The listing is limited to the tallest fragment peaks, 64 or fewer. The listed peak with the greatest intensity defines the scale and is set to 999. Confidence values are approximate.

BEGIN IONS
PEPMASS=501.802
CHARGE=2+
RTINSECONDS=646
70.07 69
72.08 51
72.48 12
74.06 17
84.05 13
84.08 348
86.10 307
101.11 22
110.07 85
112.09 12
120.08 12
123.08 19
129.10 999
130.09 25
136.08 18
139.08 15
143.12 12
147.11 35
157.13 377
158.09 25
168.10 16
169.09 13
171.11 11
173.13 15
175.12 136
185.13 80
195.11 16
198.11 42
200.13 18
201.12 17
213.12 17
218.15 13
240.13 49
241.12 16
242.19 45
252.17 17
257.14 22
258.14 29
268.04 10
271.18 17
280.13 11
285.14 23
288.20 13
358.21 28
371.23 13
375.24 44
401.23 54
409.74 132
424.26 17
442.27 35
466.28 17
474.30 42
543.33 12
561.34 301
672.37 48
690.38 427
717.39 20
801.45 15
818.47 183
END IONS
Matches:
#1 ALKESVSLR [99%]
Chemical formula: C43H79N13O14; Organism: Nitrospira moscoviensis; Precursor neutral mass: 1001.589 Da
Peak labels:
ion	m/z
immonium V	72.08
immonium E-H2O	84.05
immonium K-NH3	84.08
immonium L/I	86.10
immonium K	101.11
immonium R-NH3	112.09
a2	157.13
y1-NH3	158.09
int. SL-CO	173.13
y1	175.12
b2	185.13
int. SL	201.12
b4-NH3²⁺	213.12
int. KE-H2O	240.13
int. LK	242.19
int. KE	258.14
y2-NH3	271.18
y2	288.20
int. LKE	371.23
y3	375.24
y7-NH3²⁺	401.23
y7²⁺	409.74
b4-H2O	424.26
b4	442.27
y8²⁺	466.28
y4	474.30
y5-H2O	543.33
y5	561.34
y6-H2O	672.37
y6	690.38
y7-NH3	801.45
y7	818.47

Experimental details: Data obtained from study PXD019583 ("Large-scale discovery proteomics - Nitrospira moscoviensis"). The sample was prepared from Nitrospira moscoviensis. The sample: strain: M-1; genome: NZ_CP011801.1; material: cells; medium: NOB mineral salts medium with nitrite; setting: membrane bioreactor, steady state; extract: membrane protein fraction (DDM solubilised). Cleavage enzyme: trypsin. Data were collected on Q Exactive.